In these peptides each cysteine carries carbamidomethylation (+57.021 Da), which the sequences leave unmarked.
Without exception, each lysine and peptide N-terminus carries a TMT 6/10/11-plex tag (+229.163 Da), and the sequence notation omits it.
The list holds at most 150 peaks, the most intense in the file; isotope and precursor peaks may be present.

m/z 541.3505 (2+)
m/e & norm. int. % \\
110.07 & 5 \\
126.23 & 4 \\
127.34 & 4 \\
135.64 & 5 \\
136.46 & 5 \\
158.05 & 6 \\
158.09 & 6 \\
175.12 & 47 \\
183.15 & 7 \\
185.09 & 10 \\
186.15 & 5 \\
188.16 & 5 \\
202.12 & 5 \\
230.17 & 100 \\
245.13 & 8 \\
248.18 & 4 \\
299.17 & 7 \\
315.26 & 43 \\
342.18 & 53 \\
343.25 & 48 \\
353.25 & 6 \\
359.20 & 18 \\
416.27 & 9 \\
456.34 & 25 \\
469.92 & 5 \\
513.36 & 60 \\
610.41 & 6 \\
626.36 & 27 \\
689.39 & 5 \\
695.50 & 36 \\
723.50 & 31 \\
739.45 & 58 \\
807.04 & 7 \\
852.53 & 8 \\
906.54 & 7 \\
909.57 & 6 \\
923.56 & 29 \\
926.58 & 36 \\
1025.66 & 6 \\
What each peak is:
175.12,y1 +R
359.20,y3 +PS
626.36,y6 +GPI
739.45,y7 +L
343.25,b1 +I
456.34,b2 +L
513.36,b3 +G
610.41,b4 +P
723.50,b5 +I
158.09,y1-17
245.13,y2-17
342.18,y3-17
315.26,a1
695.50,a5
185.09,internal-PS
230.17,whole tag
First choice: ILGPIPSR
Certainty: high
Modified residues: only the fixed ones; Precursor error: +0.6 ppm; Explained intensity: 76%; Bonds covered: 6 of 7; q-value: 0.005; Protein: Dual specificity protein kinase CLK2 (CLK2, P49760); Neutral mass: 1080.686 Da; Order taken from the database: P6-S7

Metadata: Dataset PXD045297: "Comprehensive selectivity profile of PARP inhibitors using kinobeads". The material is from Homo sapiens. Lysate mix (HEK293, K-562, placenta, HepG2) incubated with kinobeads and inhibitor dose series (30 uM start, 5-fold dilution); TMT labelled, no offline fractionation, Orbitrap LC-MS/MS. Sample conditions: material: lysate mix of HEK293, K-562, HepG2 cells and placenta; method: kinobeads pull-down, TMT labelled. Peptides were generated by digestion with trypsin.